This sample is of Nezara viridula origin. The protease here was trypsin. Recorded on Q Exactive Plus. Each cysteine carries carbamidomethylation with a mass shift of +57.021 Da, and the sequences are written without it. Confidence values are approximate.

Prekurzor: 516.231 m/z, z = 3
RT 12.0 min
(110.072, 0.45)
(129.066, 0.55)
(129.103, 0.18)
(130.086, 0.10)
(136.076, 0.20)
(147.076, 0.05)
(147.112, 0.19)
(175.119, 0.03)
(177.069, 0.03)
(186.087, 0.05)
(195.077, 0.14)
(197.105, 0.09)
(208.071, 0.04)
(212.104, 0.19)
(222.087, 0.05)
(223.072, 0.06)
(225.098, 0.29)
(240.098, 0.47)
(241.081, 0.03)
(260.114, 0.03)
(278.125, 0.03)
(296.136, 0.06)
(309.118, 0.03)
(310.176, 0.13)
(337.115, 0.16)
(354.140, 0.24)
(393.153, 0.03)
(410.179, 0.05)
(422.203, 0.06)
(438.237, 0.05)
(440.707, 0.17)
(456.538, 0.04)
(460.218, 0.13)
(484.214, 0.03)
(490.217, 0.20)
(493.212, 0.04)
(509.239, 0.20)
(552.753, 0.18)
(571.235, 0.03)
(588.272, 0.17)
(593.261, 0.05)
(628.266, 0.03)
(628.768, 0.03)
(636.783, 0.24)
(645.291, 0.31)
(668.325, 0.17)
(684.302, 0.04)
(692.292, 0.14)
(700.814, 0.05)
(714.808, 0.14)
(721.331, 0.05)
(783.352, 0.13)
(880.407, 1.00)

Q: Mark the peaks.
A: y7 880.41, b2-H2O 240.10, immonium H 110.07, y11++ 645.29, internal SH 225.10, b3-H2O 354.14, y11-NH3++ 636.78, immonium Y 136.08, y8++ 509.24, y1 147.11, y1-H2O 129.10, y9++ 552.75, y10++ 588.27, y5 668.33, y7++ 440.71, y6 783.35, y2 310.18, y1-NH3 130.09, internal SH-CO 197.11, internal ASH 296.14, internal NASH 410.18, internal NA 186.09, y2-NH3++ 147.08, y12-NH3++ 700.81, y3 438.24, internal PDTEQ 571.24, internal ASH-H2O 278.13, b2-NH3 241.08

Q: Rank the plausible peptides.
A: EQNASHPDTEQYK
Chance of being right: 99%
Other candidates: none in contention

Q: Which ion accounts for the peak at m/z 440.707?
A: m/z 440.707 is assigned as y7++, that is, the last 7 residues (PDTEQYK), charge 2+.

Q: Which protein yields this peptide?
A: YLP motif-containing protein 1 (NEZAVI_LOCUS3010, A0A9P0E8P0), residues 181 to 193.

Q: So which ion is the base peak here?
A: mz=880.407; ion=y7; description=the last 7 residues (PDTEQYK), charge 1+

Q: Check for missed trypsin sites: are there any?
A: None.